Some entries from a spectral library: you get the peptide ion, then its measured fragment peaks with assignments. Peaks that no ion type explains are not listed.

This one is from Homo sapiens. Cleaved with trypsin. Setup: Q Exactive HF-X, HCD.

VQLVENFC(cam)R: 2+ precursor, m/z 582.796
[
102.055 14 immonium E
120.081 35 immonium F
158.092 18 y1-NH3
175.119 80 y1
185.165 54 int(LV-CO)
200.140 28 a2
211.108 223 b2-NH3
213.160 23 int(LV)
214.155 35 int(QL-CO)
228.134 680 b2
242.150 24 int(QL)
318.124 35 y2-NH3
324.192 22 b3-NH3
335.149 42 y2
341.219 189 b3
465.193 24 y3-NH3
482.220 46 y3
524.256 153 y8-H2O²⁺
579.239 32 y4-NH3
596.261 171 y4
707.289 45 y5-H2O
708.272 23 y5-NH3
725.304 394 y5
824.372 490 y6
920.425 26 y7-NH3
937.456 1000 y7
1048.486 96 y8-NH3
1065.518 33 y8
]
Probability correct: 99%

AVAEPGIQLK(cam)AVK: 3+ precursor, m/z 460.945
[
101.071 26 immonium Q
102.055 42 immonium E
129.102 69 y1-H2O
130.086 45 y1-NH3
143.118 722 a2
147.113 113 y1
155.081 145 int(PG)
171.113 318 b2
173.092 132 int(AE-CO)
201.089 116 int(AE)
242.149 68 b3
246.180 33 y2
268.164 42 int(PGI)
317.217 39 y3
396.227 30 int(PGIQ)
457.295 45 y8²⁺
497.309 33 y9-NH3²⁺
502.335 64 y4
505.821 1000 y9²⁺
561.338 66 y10-H2O²⁺
615.419 79 y5
726.450 42 y6-NH3
743.477 131 y6
856.553 32 y7
913.580 101 y8
1010.636 131 y9
]
Probability correct: 90%

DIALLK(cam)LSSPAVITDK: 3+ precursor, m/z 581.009
[
129.102 35 y1-H2O
141.102 112 int(PA-CO)
147.113 61 y1
157.134 24 int(IA-CO)
169.097 109 int(PA)
185.128 57 int(IA)
201.123 1000 a2
229.118 264 b2
262.140 56 y2
268.166 36 int(PAV)
299.208 37 int(LK(cam))
300.157 132 b3
363.188 134 y3
372.216 109 y7²⁺
476.271 126 y4
483.327 29 int(ALLK(cam))
575.340 52 y5
608.350 107 y11²⁺
646.373 46 y6
664.892 69 y12²⁺
721.437 51 y13²⁺
743.432 145 y7
756.955 169 y14²⁺
830.465 59 y8
917.499 151 y9
1030.576 178 y10
]
Probability correct: 90%